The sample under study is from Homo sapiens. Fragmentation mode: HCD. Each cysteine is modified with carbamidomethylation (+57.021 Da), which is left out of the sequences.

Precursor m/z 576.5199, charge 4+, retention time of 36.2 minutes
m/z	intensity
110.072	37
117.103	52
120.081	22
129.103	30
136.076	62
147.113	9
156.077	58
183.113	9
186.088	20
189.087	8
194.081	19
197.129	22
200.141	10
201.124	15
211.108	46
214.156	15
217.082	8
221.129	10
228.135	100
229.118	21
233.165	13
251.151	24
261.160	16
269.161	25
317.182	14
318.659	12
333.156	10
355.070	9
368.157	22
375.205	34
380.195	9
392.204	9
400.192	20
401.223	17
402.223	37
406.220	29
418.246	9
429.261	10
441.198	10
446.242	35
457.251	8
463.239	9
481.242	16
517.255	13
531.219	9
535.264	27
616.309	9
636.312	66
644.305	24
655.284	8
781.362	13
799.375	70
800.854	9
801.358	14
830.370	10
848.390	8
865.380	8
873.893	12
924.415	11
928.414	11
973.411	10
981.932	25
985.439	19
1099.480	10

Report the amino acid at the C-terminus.
That is histidine (H).

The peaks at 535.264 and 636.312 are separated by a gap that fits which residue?
Delta = 101.048; match: threonine (T) (residue mass 101.048).

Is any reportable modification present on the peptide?
No.

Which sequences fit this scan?
VQIDTFKENENGEYTEHLH
Confidence: 99%
Other candidates: none

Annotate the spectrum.
y(1) = 156.08; y(2) = 269.16; y(3) = 406.22; y(3)^3 = 136.08; y(4) = 535.26; y(5) = 636.31; y(5)^2 = 318.66; y(6) = 799.38; y(6)^2 = 400.19; y(7) = 928.41; y(8) = 985.44; y(9) = 1099.48; y(14)^2 = 873.89; y(15)^2 = 924.42; y(16)^2 = 981.93; b(2) = 228.14; y(2)-H2O = 251.15; y(4)-H2O = 517.26; y(6)-H2O = 781.36; y(14)-NH3^2 = 865.38; y(16)-NH3^2 = 973.41; b(2)-NH3 = 211.11; a(2) = 200.14; DT-CO internal = 189.09; ID-CO internal = 201.12; DT internal = 217.08; ID internal = 229.12; TEH internal = 368.16; EHL internal = 380.20; TEHL internal = 481.24; YTEH internal = 531.22; imm(H) = 110.07; imm(F) = 120.08